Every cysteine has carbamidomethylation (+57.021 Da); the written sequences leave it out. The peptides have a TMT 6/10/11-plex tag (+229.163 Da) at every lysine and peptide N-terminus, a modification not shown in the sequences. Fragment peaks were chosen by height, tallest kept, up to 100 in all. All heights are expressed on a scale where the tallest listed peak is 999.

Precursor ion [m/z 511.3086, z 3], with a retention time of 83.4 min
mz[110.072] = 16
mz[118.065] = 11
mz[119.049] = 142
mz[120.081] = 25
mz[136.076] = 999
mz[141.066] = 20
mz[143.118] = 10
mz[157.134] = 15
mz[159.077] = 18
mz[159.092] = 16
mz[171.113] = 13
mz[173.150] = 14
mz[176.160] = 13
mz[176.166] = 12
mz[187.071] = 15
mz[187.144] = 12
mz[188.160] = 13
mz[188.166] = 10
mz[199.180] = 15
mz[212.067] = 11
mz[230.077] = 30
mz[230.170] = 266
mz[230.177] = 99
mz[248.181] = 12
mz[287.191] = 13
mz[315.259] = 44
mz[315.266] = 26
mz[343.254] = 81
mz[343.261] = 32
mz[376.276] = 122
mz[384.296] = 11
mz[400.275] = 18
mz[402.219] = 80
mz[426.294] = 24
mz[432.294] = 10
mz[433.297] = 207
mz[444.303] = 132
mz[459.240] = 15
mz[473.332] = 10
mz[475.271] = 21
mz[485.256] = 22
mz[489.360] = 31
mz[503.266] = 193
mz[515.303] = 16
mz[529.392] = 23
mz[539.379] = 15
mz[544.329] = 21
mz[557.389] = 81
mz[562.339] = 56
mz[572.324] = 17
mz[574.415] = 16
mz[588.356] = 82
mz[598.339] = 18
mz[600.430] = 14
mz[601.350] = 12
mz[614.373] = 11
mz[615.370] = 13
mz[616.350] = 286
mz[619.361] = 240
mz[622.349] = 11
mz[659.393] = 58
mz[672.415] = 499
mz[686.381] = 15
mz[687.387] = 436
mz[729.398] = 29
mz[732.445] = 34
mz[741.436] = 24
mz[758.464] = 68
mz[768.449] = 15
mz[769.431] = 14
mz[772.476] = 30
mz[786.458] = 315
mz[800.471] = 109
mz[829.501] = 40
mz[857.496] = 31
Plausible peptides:
1. GDTIALLGEGK	99%
Modifications: only the fixed ones
Molecular formula: C62[13C]8H120N14[15N]2O21
Calculated monoisotopic mass: 1530.9023 Da
Error: +1.1 ppm
Matched intensity: 42%
Backbone bonds with an ion: 10 of 10
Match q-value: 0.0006
Protein match: Metastasis-associated in colon cancer protein 1 (MACC1, Q6ZN28)
Neutral mass: 1530.904 Da
Order taken from the database: none
Labelled peaks:
687.387 b5
616.350 b4
230.170 whole tag
619.361 y4
433.297 y2
503.266 b3
376.276 y1
800.471 b6
588.356 a4
402.219 b2
659.393 a5
562.339 y3
732.445 y5
772.476 a6
485.256 b3-H2O
475.271 a3
544.329 y3-H2O
598.339 b4-H2O
287.191 b1
601.350 y4-H2O

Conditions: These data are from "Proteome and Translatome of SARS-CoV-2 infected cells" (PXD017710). Sample source (organism): Homo sapiens. Sample conditions: run type: fraction series; material: cells; fraction: 4. The digest was prepared with trypsin. The mass spectrometer used was Q Exactive HF, with HCD as the fragmentation method.